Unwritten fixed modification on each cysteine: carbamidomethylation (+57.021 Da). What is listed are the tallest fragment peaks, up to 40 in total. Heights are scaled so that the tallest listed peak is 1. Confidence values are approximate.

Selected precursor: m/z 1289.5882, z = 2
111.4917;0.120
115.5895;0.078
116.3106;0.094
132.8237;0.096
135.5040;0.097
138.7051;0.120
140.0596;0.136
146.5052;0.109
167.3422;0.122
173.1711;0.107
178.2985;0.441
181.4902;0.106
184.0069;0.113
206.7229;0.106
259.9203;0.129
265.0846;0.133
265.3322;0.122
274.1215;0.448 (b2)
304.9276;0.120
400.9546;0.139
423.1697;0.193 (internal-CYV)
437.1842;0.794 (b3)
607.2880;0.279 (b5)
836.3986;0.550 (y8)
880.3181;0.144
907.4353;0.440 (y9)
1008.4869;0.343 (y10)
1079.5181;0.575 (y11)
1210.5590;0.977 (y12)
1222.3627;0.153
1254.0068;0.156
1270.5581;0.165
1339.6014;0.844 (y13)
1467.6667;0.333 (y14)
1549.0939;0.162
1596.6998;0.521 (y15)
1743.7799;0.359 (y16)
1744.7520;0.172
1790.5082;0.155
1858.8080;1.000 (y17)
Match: LCYVALDFEQEMATAASSSS[+27.9949]LEK
Assignment confidence: 0.20
Next best: LCYVALDFEQEMATAAS[+27.9949]SSSLEK - 0.20; LCYVALDFEQEMATAASS[+27.9949]SSLEK - 0.20; LCYVALDFEQEMATAASSS[+27.9949]SLEK - 0.20
Measured neutral mass: 2577.162 Da

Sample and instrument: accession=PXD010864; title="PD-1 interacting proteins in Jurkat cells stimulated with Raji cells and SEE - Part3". Taxon: Homo sapiens. Sample conditions: strain: Jurkat T cells with Raji B cells; material: cell lysate; extract: Strep-Tactin affinity purification of PD-1 complexes. The peptides come from proteins digested with trypsin. Acquisition was done on Orbitrap Fusion Lumos. Note that fragments of known charge are reported as if singly charged.